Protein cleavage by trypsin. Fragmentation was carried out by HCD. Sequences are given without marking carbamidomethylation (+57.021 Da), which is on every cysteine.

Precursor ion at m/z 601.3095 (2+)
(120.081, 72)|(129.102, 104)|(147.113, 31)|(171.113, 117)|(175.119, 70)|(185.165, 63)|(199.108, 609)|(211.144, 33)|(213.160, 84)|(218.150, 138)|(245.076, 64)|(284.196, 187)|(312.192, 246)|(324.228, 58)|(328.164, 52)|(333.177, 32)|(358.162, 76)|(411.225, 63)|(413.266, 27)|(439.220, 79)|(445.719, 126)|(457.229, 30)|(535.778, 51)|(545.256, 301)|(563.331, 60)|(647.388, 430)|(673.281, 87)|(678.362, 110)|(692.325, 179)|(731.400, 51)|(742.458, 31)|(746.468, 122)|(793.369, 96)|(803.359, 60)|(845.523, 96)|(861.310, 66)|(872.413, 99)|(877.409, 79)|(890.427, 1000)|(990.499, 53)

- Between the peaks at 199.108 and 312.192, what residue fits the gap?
  With a residue mass of 113.084, leucine or isoleucine (L/I) matches the gap of 113.084.

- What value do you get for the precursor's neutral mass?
  1200.604 Da, found by subtracting 1.00728 from the m/z and multiplying the difference by 2.

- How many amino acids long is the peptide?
  The peptide has 11 residues.

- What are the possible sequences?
  [Acetyl]-GVLPTFPDDAK
Estimated probability: 0.99

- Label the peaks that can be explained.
    120.08 Imm-F
  129.10 y1-H2O
  147.11 y1
  171.11 a2
  185.17 internal-VL-CO
  199.11 b2
  211.14 internal-LP
  213.16 internal-VL
  218.15 y2
  284.20 a3
  312.19 b3
  333.18 y3
  445.72 y8 2+
  545.26 y5
  673.28 internal-PTFPDD
  692.33 y6
  793.37 y7
  872.41 y8-H2O
  890.43 y8